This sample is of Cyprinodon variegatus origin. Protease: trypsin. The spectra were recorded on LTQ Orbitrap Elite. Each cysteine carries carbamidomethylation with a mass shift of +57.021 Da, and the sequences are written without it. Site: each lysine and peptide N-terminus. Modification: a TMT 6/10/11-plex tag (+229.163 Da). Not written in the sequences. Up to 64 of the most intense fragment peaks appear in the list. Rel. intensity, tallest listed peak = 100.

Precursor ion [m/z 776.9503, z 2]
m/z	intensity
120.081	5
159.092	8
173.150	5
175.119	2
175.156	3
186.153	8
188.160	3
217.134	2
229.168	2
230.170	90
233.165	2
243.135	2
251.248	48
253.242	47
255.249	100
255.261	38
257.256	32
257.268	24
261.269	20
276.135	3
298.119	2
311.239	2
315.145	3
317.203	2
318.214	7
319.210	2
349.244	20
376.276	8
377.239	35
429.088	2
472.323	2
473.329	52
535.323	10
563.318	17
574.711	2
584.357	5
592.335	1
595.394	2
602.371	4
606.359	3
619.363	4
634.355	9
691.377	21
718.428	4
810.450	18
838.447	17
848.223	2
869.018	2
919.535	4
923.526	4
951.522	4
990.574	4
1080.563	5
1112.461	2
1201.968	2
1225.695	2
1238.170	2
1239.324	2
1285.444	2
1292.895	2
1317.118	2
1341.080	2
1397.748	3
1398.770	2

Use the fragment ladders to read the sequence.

From precursor m/z 776.9503 and charge 2+, the neutral mass comes to 1551.886 Da.

y fragments, read from the C-terminus, starting with one water and one proton (19.018):
y1 376.276: +357.258 = K(+229.16)
y2 473.329: +97.053 = P
y3 602.371: +129.042 = E
y 990.574: +388.203 = residues not identified by this step
How far from the last y ion to MH+? 562.32 = possibly F + W, after taking off the terminal +229.16

b series from the N-terminal end, starting value H+ (1.007):
b1 377.239: +376.232 = F with the terminal +229.16
b2 563.318: +186.079 = W
b3 634.355: +71.037 = A
b4 691.377: +57.022 = G
b5 838.447: +147.070 = F
b6 951.522: +113.075 = L/I
b7 1080.563: +129.041 = E
Subtract the last b ion from the whole peptide (MH+, less water): 454.32 = possibly K(+229.16) + P

Matched to FWAGFLEPK, 1551.886 Da calc. These steps cannot tell L from I.

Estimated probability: 0.99
Assigned peaks: 120.081 [imm F], 159.092 [imm W], 230.170 [whole tag], 276.135 [int. AGF], 315.145 [int. WAG], 349.244 [a1], 376.276 [y1], 377.239 [b1], 473.329 [y2], 535.323 [a2], 563.318 [b2], 584.357 [y3-H2O], 602.371 [y3], 606.359 [a3], 634.355 [b3], 691.377 [b4], 810.450 [a5], 838.447 [b5], 951.522 [b6], 990.574 [y7], 1080.563 [b7]